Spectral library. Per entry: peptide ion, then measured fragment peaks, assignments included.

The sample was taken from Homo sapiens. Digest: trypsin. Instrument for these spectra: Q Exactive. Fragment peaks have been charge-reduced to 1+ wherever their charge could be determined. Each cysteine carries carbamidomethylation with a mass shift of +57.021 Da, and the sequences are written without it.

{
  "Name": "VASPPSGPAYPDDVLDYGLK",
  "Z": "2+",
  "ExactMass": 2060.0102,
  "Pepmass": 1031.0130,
  "mz_array": [129.1033, 130.0870, 136.0767, 147.1140, 155.0711, 157.0983, 159.0926, 169.0989, 171.1140, 178.0545, 185.0936, 210.0269, 240.1359, 260.1988, 282.1467, 317.2210, 339.1680, 480.2850, 507.2614, 573.2728, 595.3106, 637.2776, 642.3284, 655.2966, 670.3250, 708.3982, 807.4666, 922.4930, 945.5897, 997.4326, 1096.5044, 1134.5751, 1297.6458, 1324.6143, 1360.6455, 1465.7407, 1522.7556, 1609.7852, 1706.8342, 1803.8925],
  "intensity_array": [14, 5, 17, 13, 13, 13, 8, 6, 6, 5, 11, 5, 5, 5, 10, 11, 6, 29, 8, 8, 15, 4, 9, 11, 16, 8, 8, 5, 4, 11, 11, 59, 12, 18, 6, 14, 10, 7, 16, 100],
  "annotation": ["y1-H2O", "y1-NH3", "Y immonium", "y1", "", "int(SP-CO)", "", "int(PA)", "b2", "", "int(SP)", "", "b3-H2O", "y2", "int(SPP)", "y3", "int(PPSG)", "y4", "int(PPSGPA)", "int(PSGPAY)", "y5", "", "", "int(PDDVLD)", "", "y6", "y7", "y8", "", "", "", "y10", "y11", "", "", "y13", "y14", "y15", "y16", "y17"]
}
Confidence in the match: secure, 99%

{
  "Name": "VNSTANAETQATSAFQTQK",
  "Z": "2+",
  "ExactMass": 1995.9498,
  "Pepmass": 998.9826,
  "mz_array": [129.1034, 147.1137, 155.0825, 178.0544, 210.0269, 214.1203, 227.1042, 230.1140, 258.1460, 275.1731, 283.1425, 285.1223, 301.1534, 342.1320, 356.1591, 376.2221, 399.1539, 487.2548, 504.2814, 534.2272, 542.2521, 570.2538, 651.3537, 665.3150, 722.3893, 794.3581, 809.4209, 910.4678, 981.5114, 1079.4933, 1092.5417, 1109.5531, 1193.5886, 1210.6140, 1321.6541, 1339.6526, 1340.6725, 1410.7001, 1434.6366, 1524.7260],
  "intensity_array": [18, 18, 24, 82, 30, 49, 27, 22, 21, 18, 18, 18, 19, 36, 29, 52, 44, 21, 28, 41, 18, 24, 64, 23, 40, 17, 58, 68, 81, 21, 18, 21, 19, 81, 19, 41, 22, 23, 100, 38],
  "annotation": ["y1-H2O", "y1", "", "", "", "b2", "", "int(TQ)", "y2-NH3", "y2", "b3-H2O", "", "b3", "", "", "y3", "", "y4-NH3", "y4", "", "", "b6-NH3", "y5", "", "y6", "", "y7", "y8", "y9", "", "y10-NH3", "", "y11-NH3", "y11", "y12-H2O", "y12", "", "y13", "", "y14"]
}
Confidence in the match: secure, 99%